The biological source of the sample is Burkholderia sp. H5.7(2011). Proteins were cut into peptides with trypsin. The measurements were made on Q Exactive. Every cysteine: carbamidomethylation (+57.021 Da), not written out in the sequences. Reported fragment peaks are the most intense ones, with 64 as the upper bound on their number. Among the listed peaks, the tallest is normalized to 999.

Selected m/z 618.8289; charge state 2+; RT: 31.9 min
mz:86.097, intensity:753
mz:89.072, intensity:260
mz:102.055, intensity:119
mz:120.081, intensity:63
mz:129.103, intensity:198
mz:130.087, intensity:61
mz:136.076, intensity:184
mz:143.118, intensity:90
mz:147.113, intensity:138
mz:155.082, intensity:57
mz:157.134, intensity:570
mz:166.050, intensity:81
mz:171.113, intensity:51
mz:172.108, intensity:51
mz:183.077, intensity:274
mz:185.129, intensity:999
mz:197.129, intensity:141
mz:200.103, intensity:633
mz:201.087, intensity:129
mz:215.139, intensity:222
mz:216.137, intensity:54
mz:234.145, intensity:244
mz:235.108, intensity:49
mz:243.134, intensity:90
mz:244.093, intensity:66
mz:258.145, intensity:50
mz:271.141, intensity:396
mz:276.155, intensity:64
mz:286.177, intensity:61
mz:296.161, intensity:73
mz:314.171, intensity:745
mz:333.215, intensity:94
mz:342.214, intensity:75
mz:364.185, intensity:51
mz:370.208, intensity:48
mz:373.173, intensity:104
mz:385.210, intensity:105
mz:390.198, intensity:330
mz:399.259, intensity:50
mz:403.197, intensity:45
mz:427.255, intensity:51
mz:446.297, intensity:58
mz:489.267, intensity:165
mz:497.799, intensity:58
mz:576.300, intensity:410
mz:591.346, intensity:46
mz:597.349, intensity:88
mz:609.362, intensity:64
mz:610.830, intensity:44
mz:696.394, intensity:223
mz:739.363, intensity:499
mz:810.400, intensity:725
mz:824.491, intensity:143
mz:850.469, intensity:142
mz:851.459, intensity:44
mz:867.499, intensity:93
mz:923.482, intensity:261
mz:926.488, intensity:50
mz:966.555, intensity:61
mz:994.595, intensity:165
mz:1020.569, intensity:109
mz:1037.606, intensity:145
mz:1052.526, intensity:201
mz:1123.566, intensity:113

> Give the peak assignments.
y_1 = 147.113, y_2 = 276.155, y_3 = 390.198, y_4 = 489.267, y_5 = 576.300, y_6 = 739.363, y_7 = 810.400, y_8 = 923.482, y_9 = 1052.526, y_10 = 1123.566, b_2 = 185.129, b_3 = 314.171, b_4 = 427.255, y_1-H2O = 129.103, y_1-NH3 = 130.087, y_2-H2O = 258.145, y_3-NH3 = 373.173, b_3-H2O = 296.161, a_2 = 157.134, a_3 = 286.177, a_4 = 399.259, AE-H2O internal = 183.077, AE internal = 201.087, EI-CO internal = 215.139, AY internal = 235.108, EI internal = 243.134, NE internal = 244.093, AEIA internal = 385.210, imm(L/I) = 86.097, imm(E) = 102.055, imm(Y) = 136.076

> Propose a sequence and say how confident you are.
  LAEIAYSVNEK - 0.99
Another precursor seems to contribute: AAGVAEDHIILK, 2+, precursor 618.85. Ions: b_3 = 200.103, b_5 = 370.208, y_7 = 867.499, y_9 = 1037.606